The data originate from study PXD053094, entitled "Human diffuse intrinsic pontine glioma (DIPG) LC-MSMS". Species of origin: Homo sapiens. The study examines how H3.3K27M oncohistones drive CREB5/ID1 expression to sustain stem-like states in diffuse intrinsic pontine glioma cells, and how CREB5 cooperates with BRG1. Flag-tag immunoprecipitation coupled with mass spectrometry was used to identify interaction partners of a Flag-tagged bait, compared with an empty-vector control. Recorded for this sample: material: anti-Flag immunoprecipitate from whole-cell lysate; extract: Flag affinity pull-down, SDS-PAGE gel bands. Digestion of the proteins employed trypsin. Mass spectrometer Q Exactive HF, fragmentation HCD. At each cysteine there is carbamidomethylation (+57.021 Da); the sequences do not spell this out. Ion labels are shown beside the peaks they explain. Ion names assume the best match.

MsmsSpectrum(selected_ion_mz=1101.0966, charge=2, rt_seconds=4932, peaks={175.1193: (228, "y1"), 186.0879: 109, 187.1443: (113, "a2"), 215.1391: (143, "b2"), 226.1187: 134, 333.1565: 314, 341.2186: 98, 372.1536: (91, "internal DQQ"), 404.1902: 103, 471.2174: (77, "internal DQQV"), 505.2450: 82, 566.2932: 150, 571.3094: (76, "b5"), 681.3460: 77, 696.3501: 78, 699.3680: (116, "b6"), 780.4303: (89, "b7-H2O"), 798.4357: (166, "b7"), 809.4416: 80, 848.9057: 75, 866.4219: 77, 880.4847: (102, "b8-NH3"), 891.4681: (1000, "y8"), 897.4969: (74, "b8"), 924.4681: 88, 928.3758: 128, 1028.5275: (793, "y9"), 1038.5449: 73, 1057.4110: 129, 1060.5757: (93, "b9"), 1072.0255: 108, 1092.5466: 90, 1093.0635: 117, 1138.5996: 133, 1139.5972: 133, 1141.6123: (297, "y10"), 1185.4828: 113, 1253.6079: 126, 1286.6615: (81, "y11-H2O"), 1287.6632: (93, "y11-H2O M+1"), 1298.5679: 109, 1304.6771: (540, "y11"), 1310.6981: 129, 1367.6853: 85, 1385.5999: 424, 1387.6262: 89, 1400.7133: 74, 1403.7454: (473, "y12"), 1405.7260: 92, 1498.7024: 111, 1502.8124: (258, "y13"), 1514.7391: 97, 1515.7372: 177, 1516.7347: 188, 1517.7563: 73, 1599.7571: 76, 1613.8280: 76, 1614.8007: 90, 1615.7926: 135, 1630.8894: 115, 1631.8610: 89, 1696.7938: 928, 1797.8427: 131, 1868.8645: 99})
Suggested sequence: TLIDQQVVYIHPSSALFNR
Probability: 0.99
Modifications: none; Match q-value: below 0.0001; Taxon: Homo sapiens; Measured neutral mass: 2200.179 Da; Residues the ladder does not order: T1-L2, I3-Q5, P12-N18